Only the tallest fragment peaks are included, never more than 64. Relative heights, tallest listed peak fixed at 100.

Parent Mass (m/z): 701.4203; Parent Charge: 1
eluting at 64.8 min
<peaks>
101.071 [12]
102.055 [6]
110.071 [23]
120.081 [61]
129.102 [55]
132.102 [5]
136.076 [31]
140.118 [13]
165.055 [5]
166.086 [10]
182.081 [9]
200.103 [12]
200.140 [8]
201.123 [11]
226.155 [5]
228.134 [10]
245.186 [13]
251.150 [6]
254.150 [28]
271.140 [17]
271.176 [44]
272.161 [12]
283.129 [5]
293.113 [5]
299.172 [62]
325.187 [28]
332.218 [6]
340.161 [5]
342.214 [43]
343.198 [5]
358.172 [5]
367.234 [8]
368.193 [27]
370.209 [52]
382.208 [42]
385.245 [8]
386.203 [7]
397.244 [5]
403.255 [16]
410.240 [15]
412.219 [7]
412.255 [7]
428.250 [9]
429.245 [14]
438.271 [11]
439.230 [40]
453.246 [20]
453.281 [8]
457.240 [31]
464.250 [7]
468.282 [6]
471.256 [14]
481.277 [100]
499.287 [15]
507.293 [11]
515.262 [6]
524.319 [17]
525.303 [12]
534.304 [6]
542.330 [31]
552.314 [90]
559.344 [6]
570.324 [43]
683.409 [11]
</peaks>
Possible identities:
* AAGVASLL (confidence 98%)
Mods: none
Molecular formula: C31H56N8O10
Calculated mass: 700.4119 Da
Precursor mass error: +1.5 ppm
Share of listed intensity explained: 46%
Bond coverage: 6 of 7
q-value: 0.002
Protein match: 60 kDa heat shock protein, mitochondrial (HSPD1, P10809)
Residues whose order the peaks leave open: none
Peak labels: 132.102 -> y1 +L | 245.186 -> y2 +L | 332.218 -> y3 +S | 403.255 -> y4 +A | 559.344 -> y6 +GV | 200.103 -> b3 +AAG | 299.172 -> b4 +V | 370.209 -> b5 +A | 457.240 -> b6 +S | 570.324 -> b7 +L | 385.245 -> y4-H2O | 439.230 -> b6-H2O | 552.314 -> b7-H2O | 271.176 -> a4 | 342.214 -> a5 | 429.245 -> a6 | 542.330 -> a7 | 683.409 -> parent-H2O | 228.134 -> internal AGV | 254.150 -> internal ASL-H2O | 272.161 -> internal ASL

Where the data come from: Species in the dataset: Homo sapiens and Human immunodeficiency virus 1. Sample conditions: strain: CD4.221-C*12:02; material: B lymphoblastoid cells; treatment: HIV-1 NL4-3 PolV472A infection; genotype: virus Pol V472A mutant; time: 3 days post infection; extract: HLA class I peptides (W6/32 immunoprecipitation); fraction: even fraction pool. Prep note: protease digestion skipped. MS/MS acquired on Q Exactive HF.